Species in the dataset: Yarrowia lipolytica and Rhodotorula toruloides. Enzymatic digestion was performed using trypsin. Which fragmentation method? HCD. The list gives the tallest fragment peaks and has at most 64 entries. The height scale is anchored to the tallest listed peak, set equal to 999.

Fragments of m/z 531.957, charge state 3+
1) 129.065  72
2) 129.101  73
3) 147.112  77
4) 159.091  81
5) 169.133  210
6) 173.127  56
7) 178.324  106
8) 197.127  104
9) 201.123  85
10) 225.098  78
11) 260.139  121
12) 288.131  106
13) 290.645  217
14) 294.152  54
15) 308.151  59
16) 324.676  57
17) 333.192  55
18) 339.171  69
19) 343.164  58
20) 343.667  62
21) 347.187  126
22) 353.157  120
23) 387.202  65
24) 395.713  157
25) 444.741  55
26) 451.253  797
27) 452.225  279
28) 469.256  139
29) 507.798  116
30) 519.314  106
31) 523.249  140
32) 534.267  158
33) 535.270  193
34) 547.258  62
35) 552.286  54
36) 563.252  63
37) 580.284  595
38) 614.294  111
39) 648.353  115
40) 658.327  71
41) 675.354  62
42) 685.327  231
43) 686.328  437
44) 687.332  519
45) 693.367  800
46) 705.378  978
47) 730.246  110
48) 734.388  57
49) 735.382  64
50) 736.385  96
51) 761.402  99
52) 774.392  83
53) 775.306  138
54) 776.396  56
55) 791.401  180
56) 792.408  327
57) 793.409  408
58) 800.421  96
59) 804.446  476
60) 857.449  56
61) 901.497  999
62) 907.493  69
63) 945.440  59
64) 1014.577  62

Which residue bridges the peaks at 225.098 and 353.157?
The step is 128.059; glutamine (Q) has residue mass 128.059 and matches it.

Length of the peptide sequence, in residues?
It has 15 residues.

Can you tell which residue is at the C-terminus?
Residue: lysine (K).

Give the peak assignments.
y1 +K (147.112) | y5 (519.314) | y6 +E (648.353) | y7 +G (705.378) | y8 +V (804.446) | y9 +P (901.497) | y9++ (451.253) | y10 +L (1014.577) | y10++ (507.798) | b2 +SH (225.098) | b3 +Q (353.157) | b4 +V (452.225) | b5 +Q (580.284) | b5++ (290.645) | b6 +L (693.367) | b6++ (347.187) | b7++ +P (395.713) | y1-H2O (129.101) | y2-NH3 (201.123) | b5-NH3 (563.252) | b6-H2O (675.354) | b7-NH3++ (387.202) | a5 (552.286) | PV-CO internal (169.133) | PV internal (197.127)

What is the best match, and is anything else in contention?
  SHQVQLPVGETSLAK: 0.99